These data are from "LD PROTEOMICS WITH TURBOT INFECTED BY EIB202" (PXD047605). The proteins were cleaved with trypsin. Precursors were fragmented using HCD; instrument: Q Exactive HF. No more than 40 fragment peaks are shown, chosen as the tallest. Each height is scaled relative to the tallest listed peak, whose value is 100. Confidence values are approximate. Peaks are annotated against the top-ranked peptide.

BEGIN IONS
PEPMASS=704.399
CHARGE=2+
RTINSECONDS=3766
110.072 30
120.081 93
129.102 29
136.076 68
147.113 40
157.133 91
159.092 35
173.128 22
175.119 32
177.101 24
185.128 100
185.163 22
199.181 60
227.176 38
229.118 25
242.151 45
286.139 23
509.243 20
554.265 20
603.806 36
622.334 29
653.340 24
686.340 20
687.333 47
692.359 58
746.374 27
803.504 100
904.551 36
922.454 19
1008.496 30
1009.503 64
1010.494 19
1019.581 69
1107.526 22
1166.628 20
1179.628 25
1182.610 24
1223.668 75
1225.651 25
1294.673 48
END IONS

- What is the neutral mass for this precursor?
  The expression (m/z − 1.00728) × 2 evaluates to 1406.783 Da.

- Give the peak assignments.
  147.11 (y1+ +K), 803.50 (y7+), 904.55 (y8+ +T), 1019.58 (y9+ +D), 1223.67 (y11+ +GF), 185.13 (b2+ +IA), 242.15 (b3+ +G), 129.10 (y1-H2O+), 157.13 (a2+), 120.08 (immonium F), 136.08 (immonium Y)

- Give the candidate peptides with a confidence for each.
  IAGFDTPYIVAIK
Confidence: 99%

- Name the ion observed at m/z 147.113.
  m/z 147.113 = y1+; the last residue (K), charge 1+.

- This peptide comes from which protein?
  Guanine nucleotide-binding protein subunit alpha (F2P81_003247, A0A6A4TGY4), residues 121 to 133; the same sequence is also encoded elsewhere (other genes: 2).